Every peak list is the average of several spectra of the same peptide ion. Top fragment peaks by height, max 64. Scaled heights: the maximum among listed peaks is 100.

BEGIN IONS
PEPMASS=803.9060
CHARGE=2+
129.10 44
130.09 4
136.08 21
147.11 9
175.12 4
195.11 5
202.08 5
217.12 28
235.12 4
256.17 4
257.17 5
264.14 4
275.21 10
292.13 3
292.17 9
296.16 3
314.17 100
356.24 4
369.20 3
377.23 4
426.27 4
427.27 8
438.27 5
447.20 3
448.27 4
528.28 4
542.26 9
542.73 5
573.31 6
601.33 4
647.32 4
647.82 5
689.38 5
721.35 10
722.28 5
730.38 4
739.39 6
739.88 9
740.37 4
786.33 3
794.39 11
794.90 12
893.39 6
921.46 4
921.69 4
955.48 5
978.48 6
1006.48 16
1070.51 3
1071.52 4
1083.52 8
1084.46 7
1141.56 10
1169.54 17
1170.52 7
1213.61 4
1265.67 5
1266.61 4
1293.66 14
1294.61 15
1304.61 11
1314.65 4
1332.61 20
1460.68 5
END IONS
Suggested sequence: MGRFNEASIYYKK
Match probability: 90%
Other contenders: none in contention
Chemical formula: C73H111N19O20S
Matched intensity: 35%
Bond coverage: 5 of 12
Order taken from the database: M1-S8
Assignments: 129.10 y1-H2O | 130.09 y1-NH3 | 136.08 imm. Y | 147.11 y1 | 275.21 y2 | 438.27 y3 | 447.20 b8 2+ | 601.33 y4 | 794.90 precursor-H2O 2+ | 893.39 b8 | 978.48 a9 | 1006.48 b9 | 1141.56 a10 | 1169.54 b10 | 1304.61 a11 | 1332.61 b11 | 1460.68 b12

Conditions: Species of origin: Escherichia coli. How were the ions fragmented? By HCD.